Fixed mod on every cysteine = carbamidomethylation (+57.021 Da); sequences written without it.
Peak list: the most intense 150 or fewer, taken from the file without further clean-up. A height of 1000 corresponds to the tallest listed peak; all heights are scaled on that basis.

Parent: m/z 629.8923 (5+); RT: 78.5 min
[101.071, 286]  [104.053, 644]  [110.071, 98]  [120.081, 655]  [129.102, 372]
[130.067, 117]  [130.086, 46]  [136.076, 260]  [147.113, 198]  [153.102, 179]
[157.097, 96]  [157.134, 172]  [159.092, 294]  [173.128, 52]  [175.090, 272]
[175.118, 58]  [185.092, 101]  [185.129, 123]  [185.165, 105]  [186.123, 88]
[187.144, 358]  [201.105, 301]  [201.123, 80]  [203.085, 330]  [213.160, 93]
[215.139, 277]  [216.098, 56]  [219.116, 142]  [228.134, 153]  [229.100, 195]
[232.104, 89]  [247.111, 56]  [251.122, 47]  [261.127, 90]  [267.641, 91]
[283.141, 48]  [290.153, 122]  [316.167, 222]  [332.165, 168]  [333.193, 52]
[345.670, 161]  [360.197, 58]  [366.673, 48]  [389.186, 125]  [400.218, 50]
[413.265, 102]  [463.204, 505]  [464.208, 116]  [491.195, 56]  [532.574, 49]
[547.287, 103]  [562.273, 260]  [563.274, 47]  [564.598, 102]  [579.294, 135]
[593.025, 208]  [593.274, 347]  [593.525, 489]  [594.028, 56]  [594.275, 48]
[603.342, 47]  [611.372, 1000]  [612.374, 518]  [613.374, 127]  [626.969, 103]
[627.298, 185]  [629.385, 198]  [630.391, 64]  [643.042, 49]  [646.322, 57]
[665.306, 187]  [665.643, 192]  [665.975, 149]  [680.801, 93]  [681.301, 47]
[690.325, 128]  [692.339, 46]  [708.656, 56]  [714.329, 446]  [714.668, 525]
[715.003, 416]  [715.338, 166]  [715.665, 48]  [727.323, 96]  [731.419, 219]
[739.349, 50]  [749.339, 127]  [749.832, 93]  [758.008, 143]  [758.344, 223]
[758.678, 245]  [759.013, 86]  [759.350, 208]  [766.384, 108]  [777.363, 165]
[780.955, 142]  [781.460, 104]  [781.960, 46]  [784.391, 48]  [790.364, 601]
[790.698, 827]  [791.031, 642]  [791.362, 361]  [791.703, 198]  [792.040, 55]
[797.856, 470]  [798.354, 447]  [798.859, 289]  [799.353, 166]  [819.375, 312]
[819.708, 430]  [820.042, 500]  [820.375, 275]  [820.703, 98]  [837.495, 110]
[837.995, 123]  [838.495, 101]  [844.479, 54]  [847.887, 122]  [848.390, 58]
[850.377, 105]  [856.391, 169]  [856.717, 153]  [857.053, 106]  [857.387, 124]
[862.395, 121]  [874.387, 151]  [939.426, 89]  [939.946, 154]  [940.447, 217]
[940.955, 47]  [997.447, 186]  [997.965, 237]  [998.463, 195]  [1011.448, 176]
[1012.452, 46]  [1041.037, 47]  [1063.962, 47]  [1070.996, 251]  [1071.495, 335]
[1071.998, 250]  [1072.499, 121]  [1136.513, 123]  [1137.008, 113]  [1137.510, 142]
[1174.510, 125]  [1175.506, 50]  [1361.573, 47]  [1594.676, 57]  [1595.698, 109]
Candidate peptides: {"MAIM(ox)VQSPMFDGKVPHWYHFSCFWK": 0.75, "M(ox)AIMVQSPMFDGKVPHWYHFSCFWK": 0.20}
The peaks do not settle the modification site.
Fragment ions, assuming the first: 101.071 immonium Q | 104.053 immonium M | 110.071 immonium H | 120.081 immonium F | 129.102 y1-H2O | 130.086 y1-NH3 | 136.076 immonium Y | 147.113 y1 | 157.097 int SP-CO | 157.134 int AI-CO | 159.092 immonium W | 175.090 a2 | 185.092 int SP | 185.129 int AI | 186.123 int GK | 201.105 int PM-CO | 203.085 b2 | 216.098 int QS | 219.116 int M(ox)V-CO | 228.134 int VQ | 229.100 int PM | 247.111 int M(ox)V | 261.127 int IM(ox) | 316.167 b3 | 332.165 int AIM(ox) | 333.193 y2 | 360.197 int IM(ox)V | 400.218 int DGKV | 463.204 b4 | 464.208 b4 M+1 | 491.195 int PMFD | 562.273 b5 | 563.274 b5 M+1 | 626.969 y14³⁺ | 627.298 y14³⁺ M+1 | 665.306 y15³⁺ | 665.643 y15³⁺ M+1 | 665.975 y15³⁺ M+2 | 680.801 y9²⁺ | 681.301 y9²⁺ M+1 | 690.325 b6 | 714.329 y16³⁺ | 714.668 y16³⁺ M+1 | 715.003 y16³⁺ M+2 | 715.338 y16³⁺ M+3 | 727.323 y5 | 749.339 y10²⁺ | 777.363 b7 | 790.364 y18³⁺ | 790.698 y18³⁺ M+1 | 791.031 y18³⁺ M+2 | 791.362 y18³⁺ M+3 | 797.856 y11²⁺ | 798.354 y11²⁺ M+1 | 798.859 y11²⁺ M+2 | 819.375 y19³⁺ | 819.708 y19³⁺ M+1 | 820.042 y19³⁺ M+2 | 820.375 y19³⁺ M+3 | 856.391 b8-H2O | 857.387 b8-H2O M+1 | 874.387 y6 | 939.946 y14²⁺ | 940.447 y14²⁺ M+1 | 940.955 y14²⁺ M+2 | 997.447 y15²⁺ | 1011.448 y7 | 1012.452 y7 M+1 | 1070.996 y16²⁺ | 1071.495 y16²⁺ M+1 | 1071.998 y16²⁺ M+2 | 1072.499 y16²⁺ M+3 | 1136.513 b19²⁺ | 1137.008 b19²⁺ M+1 | 1137.510 b19²⁺ M+2 | 1174.510 y8 | 1175.506 y8 M+1

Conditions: Material from Homo sapiens was analysed. Sample details: extract: K-GG peptide immunoprecipitation; dose: 5 mg protein input. Peptides were generated by digestion with trypsin. Peptides were fragmented with HCD.